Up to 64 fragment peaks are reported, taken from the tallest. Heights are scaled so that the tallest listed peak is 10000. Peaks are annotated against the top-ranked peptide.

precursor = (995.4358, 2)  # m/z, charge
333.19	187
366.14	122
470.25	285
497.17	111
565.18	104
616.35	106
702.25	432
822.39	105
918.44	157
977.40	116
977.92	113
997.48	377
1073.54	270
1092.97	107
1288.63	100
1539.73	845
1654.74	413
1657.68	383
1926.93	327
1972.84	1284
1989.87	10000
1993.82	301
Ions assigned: 333.19 = y2; 470.25 = y3; 1073.54 = y8; 1288.63 = y10; 1539.73 = y12; 1654.74 = y13; 565.18 = b5; 702.25 = b6; 1657.68 = b14; 1989.87 = precursor
Candidate sequences:
#1 YGDN[Deamidated]NHSQGVNWFHWK: fair, 80%
#2 YGDNN[Deamidated]HSQGVNWFHWK: speculative, 10%
Positional isomers that this scan does not fully resolve.

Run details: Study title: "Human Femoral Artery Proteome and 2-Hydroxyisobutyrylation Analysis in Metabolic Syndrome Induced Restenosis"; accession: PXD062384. Sampled organism(s): Homo sapiens. Protein digestion was performed with trypsin. MS instrument: timsTOF Pro. Multiply charged fragments may be listed at their singly charged m/z, since the data were charge-deconvoluted.